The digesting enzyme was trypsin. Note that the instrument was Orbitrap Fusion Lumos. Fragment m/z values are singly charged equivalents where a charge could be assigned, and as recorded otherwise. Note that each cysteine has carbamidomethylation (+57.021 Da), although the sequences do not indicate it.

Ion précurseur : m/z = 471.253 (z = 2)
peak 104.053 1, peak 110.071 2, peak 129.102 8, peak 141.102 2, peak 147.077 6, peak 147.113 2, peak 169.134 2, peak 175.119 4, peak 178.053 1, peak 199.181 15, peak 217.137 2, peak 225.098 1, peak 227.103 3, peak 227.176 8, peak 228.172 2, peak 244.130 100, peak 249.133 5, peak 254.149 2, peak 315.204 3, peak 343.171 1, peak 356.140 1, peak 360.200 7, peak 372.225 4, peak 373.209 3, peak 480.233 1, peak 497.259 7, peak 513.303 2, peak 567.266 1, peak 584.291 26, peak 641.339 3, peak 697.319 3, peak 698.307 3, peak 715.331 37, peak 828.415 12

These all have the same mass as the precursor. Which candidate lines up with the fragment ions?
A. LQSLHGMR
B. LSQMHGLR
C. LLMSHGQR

Answer C: LLMSHGQR.

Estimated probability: 0.99
Marked peaks: 715.33: y6 | 584.29: y5 | 199.18: a2 | 828.42: y7 | 227.18: b2 | 360.20: y3 | 497.26: y4 | 249.13: y4^2 | 175.12: y1 | 697.32: y6-H2O | 698.31: y6-NH3 | 110.07: Imm-H | 104.05: Imm-M | 343.17: y3-NH3 | 225.10: internal SH | 480.23: y4-NH3 | 567.27: y5-NH3 | 356.14: internal MSH